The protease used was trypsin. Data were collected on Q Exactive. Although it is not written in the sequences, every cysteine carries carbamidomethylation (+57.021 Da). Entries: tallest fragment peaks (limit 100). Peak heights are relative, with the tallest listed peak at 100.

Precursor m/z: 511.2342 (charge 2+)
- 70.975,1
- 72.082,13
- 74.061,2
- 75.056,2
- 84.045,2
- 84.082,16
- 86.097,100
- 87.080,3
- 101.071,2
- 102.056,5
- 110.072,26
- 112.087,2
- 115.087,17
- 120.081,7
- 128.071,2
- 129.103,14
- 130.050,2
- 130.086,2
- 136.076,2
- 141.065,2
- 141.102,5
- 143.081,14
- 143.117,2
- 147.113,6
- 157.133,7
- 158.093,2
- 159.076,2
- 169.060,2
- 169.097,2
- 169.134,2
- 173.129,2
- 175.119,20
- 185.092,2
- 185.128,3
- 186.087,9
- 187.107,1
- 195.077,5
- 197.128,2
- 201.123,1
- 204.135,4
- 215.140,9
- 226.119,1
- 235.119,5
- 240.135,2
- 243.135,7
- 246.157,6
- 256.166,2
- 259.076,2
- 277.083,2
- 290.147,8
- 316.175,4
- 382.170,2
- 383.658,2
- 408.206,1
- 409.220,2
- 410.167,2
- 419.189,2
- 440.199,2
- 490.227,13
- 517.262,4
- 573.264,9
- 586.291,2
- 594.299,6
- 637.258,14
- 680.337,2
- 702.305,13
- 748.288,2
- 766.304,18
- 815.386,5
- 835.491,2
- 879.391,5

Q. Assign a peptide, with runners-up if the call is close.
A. AAIEM(ox)AEDR
How sure: very strong

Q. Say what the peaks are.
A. 86.10 (immonium L/I), 175.12 (y1), 766.30 (y6), 115.09 (a2), 637.26 (y5), 143.08 (b2), 490.23 (y4), 702.31 (y6-CH4SO), 215.14 (int. IE-CO), 573.26 (y5-CH4SO), 290.15 (y2), 157.13 (int. AI-CO), 243.14 (int. IE), 102.06 (immonium E), 879.39 (y7), 815.39 (y7-CH4SO), 185.13 (int. AI), 256.17 (b3), 84.05 (immonium E-H2O), 419.19 (y3), 112.09 (immonium R-NH3), 748.29 (y6-H2O), 440.20 (y7 2+), 383.66 (y6 2+), 259.08 (int. EM(ox)-H2O), 158.09 (y1-NH3), 277.08 (int. EM(ox))

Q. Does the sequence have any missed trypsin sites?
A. No, none.